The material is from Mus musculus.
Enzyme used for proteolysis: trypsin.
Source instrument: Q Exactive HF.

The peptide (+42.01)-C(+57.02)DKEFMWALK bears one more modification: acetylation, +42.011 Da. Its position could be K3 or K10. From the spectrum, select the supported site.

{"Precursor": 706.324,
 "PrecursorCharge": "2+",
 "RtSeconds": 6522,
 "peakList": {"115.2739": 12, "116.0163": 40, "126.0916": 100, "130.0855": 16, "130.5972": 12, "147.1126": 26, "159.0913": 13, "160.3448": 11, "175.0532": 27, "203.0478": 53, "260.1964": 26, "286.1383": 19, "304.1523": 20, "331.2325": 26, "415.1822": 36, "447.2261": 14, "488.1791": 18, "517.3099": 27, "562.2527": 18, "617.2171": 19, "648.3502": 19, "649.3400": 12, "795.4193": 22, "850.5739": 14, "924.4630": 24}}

A modification at K3 accounts for y1 at 147.1126, y3 at 331.2325 and y4 at 517.3099, whereas one at K10 does not. Modification site K3, peptide (+42.01)-C(+57.02)DK(+42.01)EFMWALK.

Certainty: 0.99
Interpreted peaks: 126.0916 imm. K(ac)-NH3; 203.0478 b1; 415.1822 DK(+42.01)E internal; 175.0532 a1; 517.3099 y4; 331.2325 y3; 147.1126 y1; 260.1964 y2; 924.4630 y7; 795.4193 y6; 617.2171 b4; 648.3502 y5; 286.1383 DK(+42.01) internal; 488.1791 b3; 562.2527 DK(+42.01)EF internal; 130.0855 y1-NH3; 159.0913 imm. W